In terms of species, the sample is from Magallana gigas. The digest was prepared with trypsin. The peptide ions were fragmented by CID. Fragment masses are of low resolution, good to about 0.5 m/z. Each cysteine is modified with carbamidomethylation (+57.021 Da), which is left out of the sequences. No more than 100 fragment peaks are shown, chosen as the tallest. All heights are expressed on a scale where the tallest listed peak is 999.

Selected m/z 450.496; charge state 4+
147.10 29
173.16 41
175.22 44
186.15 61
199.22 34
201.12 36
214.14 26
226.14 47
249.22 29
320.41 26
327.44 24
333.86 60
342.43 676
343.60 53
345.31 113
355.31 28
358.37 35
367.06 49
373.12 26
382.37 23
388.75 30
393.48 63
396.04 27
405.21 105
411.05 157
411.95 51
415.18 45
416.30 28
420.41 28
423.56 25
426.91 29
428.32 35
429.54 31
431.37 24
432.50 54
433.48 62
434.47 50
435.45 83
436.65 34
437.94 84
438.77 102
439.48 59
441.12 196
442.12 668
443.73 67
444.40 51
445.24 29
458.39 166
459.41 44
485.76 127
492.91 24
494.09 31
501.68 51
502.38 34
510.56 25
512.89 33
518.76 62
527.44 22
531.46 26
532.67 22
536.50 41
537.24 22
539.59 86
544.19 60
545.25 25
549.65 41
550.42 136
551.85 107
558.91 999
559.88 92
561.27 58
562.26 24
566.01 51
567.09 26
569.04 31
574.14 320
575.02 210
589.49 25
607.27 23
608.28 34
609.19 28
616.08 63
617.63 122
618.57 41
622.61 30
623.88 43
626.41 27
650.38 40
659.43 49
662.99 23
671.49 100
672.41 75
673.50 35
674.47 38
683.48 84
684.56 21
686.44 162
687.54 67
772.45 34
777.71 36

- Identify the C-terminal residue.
  Lysine (K)

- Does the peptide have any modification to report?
  Nope.

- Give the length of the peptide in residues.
  A total of 16 residues.

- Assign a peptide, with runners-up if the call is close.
  SKEGDRVETNPQLVVK (confident)

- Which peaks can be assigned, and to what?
  y1 = 147.10; y4 = 458.39; y6 = 683.48; y6++ = 342.43; b7 = 772.45; b10++ = 558.91; b12++ = 671.49; b15+++ = 551.85; y3 or b3 = 345.31; b8-H2O++ or b12-H2O+++ = 442.12; y13+++ or b13+++ = 485.76; y4 M+1 = 459.41; y6 M+1 = 684.56